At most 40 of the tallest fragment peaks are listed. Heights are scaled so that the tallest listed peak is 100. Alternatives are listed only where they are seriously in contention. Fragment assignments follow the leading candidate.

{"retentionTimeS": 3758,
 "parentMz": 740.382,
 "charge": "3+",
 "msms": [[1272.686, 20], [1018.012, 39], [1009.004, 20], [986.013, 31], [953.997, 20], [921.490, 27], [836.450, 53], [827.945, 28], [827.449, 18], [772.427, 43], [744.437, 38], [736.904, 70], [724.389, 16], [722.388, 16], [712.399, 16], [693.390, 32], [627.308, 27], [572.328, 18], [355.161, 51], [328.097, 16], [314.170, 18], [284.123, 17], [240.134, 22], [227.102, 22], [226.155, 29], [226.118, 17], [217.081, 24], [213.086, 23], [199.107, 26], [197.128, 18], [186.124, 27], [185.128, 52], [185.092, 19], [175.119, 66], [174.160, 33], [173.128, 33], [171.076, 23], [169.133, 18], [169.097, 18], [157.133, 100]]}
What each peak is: y(1) (175.119) | y(7) (744.437) | y(11)^2+ (572.328) | y(12) (1272.686) | y(13)^2+ (693.390) | y(14)^2+ (736.904) | y(15)^2+ (772.427) | y(16)^2+ (836.450) | y(19)^2+ (1018.012) | b(2) (185.128) | b(3) (314.170) | y(16)-18^2+ (827.449) | y(16)-17^2+ (827.945) | y(19)-64^2+ (986.013) | y(19)-18^2+ (1009.004) | a(2) (157.133) | KG internal (186.124) | ES internal (217.081)
Call: AIESM(ox)QASLEAEAKGKAEALR
Probability correct: 99%
Mods: oxidation on M5
Matched intensity: 58%
Backbone bonds with an ion: 10 of 20
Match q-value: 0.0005
Neutral mass: 2218.124 Da

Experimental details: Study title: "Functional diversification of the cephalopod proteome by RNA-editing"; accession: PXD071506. The study covers Homo sapiens and Doryteuthis pealeii. Cleaved with trypsin. Instrument: Orbitrap Exploris 480; fragmentation: HCD.